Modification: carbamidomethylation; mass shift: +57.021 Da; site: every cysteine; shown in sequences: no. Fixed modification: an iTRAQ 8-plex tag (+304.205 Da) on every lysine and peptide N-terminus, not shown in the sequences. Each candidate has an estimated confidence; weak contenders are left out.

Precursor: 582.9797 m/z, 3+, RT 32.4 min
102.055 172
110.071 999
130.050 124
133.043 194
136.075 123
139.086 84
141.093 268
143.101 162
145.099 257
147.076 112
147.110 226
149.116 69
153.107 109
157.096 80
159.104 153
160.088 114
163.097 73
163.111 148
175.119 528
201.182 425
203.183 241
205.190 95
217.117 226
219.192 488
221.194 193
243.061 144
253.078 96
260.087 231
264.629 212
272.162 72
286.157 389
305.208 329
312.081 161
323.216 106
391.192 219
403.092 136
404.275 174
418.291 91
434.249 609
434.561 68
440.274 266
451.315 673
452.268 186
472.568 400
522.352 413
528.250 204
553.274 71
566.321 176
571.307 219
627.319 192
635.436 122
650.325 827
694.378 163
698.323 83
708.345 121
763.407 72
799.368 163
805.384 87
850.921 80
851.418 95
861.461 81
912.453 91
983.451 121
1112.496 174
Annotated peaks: 102.055 imm(E); 133.043 imm(C(cam)); 451.315 y1; 522.352 y2; 566.321 b2; 635.436 y3; 694.378 b3; 983.451 b5; 1112.496 b6
Possible peptides:
- FNQCEELAK | very likely
Molecular formula: C62[13C]14H123N19[15N]2O23S; Bond coverage: 6 of 8; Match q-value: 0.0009; Measured neutral mass: 1745.917 Da; Residues the ladder does not order: F1-N2, C4-E5

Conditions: Taxon: Penaeus vannamei. The sample: material: hepatopancreas; treatment: white spot syndrome virus infection; time: 12 h post infection. The proteins had been digested by trypsin. The measurements were made on Q Exactive HF.